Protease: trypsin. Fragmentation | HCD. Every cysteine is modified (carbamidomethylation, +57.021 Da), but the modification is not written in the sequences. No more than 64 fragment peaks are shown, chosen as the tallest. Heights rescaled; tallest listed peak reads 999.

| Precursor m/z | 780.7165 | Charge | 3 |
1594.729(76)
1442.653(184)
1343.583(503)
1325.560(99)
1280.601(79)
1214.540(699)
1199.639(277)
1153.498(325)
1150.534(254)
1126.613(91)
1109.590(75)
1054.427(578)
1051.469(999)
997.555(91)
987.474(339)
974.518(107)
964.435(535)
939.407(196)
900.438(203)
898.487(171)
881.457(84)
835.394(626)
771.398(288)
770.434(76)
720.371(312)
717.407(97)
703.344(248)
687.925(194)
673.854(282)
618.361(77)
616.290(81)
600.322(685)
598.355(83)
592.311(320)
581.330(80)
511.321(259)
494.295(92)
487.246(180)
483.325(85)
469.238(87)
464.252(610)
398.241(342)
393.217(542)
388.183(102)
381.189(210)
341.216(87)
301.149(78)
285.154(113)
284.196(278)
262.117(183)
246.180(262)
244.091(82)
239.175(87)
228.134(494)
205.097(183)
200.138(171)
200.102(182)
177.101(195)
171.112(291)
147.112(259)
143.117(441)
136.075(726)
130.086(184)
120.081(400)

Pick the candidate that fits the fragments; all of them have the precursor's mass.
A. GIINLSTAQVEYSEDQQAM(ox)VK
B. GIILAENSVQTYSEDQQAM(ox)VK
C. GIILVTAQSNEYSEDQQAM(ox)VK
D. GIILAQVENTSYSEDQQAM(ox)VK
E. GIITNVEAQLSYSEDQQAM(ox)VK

Candidate A. Matched ions (b and y): 21 for A, 13 for B, 15 for C, 13 for D and 14 for E.

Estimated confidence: 0.99
Annotation: 130.086 is y1-NH3, 136.075 is imm. Y, 143.117 is a2, 147.112 is y1, 171.112 is b2, 200.102 is int(AQ), 200.138 is int(IN-CO), 228.134 is int(IN), 244.091 is int(DQ), 246.180 is y2, 284.196 is b3, 301.149 is int(TAQ), 341.216 is int(IIN), 388.183 is int(STAQ), 393.217 is y3, 398.241 is b4, 464.252 is y4, 483.325 is a5, 494.295 is b5-NH3, 511.321 is b5, 581.330 is b6-NH3, 592.311 is y5, 598.355 is b6, 703.344 is y6-NH3, 720.371 is y6, 770.434 is b8, 771.398 is y7-CH4SO, 835.394 is y7, 881.457 is b9-NH3, 898.487 is b9, 900.438 is y8-CH4SO, 964.435 is y8, 987.474 is y9-CH4SO, 997.555 is b10, 1051.469 is y9, 1109.590 is b11-NH3, 1126.613 is b11, 1150.534 is y10-CH4SO, 1214.540 is y10, 1325.560 is y11-H2O, 1343.583 is y11, 1442.653 is y12